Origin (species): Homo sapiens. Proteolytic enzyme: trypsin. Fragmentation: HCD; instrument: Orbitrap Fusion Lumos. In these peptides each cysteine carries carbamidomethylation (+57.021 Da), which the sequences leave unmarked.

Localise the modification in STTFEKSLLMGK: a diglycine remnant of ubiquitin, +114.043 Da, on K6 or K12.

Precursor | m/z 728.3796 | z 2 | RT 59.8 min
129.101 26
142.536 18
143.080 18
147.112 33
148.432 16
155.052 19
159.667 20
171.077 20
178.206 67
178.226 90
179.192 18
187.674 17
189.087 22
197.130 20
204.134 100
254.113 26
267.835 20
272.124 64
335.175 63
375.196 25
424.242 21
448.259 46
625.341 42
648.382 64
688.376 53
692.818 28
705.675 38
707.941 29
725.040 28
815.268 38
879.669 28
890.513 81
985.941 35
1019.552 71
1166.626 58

The fragment evidence, y(2) at 204.134, y(3) at 335.175 and y(6) at 648.382, agrees with K6 but not with K12. Result: site K6, STTFEK(+114.04)SLLMGK.

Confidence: 99%
Ions assigned: 147.112 (y(1) +K) | 204.134 (y(2) +G) | 335.175 (y(3) +M) | 448.259 (y(4) +L) | 648.382 (y(6) +SL) | 890.513 (y(7) +K(+114.04)) | 1019.552 (y(8) +E) | 1166.626 (y(9) +F) | 189.087 (b(2) +ST) | 129.101 (y(1)-H2O) | 625.341 (y(10)-H2O^2+) | 171.077 (b(2)-H2O) | 272.124 (b(3)-H2O)